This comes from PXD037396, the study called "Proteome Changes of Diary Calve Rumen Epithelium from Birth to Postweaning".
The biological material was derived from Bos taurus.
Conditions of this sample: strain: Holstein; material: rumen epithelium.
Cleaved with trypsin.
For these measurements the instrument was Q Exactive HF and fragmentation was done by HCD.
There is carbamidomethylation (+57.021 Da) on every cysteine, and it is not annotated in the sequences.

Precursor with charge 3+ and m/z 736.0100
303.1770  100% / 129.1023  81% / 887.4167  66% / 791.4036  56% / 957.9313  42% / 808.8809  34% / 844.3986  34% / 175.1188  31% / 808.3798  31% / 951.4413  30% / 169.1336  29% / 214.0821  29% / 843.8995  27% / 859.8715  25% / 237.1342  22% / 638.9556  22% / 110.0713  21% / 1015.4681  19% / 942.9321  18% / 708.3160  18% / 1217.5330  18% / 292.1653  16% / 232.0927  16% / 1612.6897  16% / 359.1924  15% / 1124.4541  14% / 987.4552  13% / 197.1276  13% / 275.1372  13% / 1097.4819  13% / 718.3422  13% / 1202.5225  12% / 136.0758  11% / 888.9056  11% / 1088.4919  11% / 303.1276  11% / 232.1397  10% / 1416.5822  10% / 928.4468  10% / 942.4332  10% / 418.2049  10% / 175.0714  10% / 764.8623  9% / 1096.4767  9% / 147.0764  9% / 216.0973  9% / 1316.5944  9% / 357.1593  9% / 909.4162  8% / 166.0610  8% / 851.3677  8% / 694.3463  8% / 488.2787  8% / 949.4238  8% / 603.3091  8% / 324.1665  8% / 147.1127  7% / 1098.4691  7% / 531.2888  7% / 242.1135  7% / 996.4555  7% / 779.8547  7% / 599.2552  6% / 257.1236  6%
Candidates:
1) YKPVCNQVECHPYLN[Deamidated]QR [98%]
Mods: deamidation on N15
Chemical formula: C95H144N28O29S2
Theoretical neutral mass: 2205.0095 Da
Mass error: -0.6 ppm
Bonds covered: 12 of 16
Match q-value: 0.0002
Peak annotations: 175.1188 (y1) | 303.1770 (y2) | 418.2049 (y3) | 531.2888 (y4) | 694.3463 (y5) | 791.4036 (y6) | 1088.4919 (y8) | 1217.5330 (y9) | 1316.5944 (y10) | 779.8547 (y12²⁺) | 859.8715 (y13²⁺) | 957.9313 (y15²⁺) | 638.9556 (y15³⁺) | 292.1653 (b2) | 708.3160 (b11²⁺) | 949.4238 (y15-NH3²⁺) | 275.1372 (b2-NH3) | 357.1593 (internal PVC) | 599.2552 (internal PVCNQ) | 110.0713 (imm(H)) | 136.0758 (imm(Y))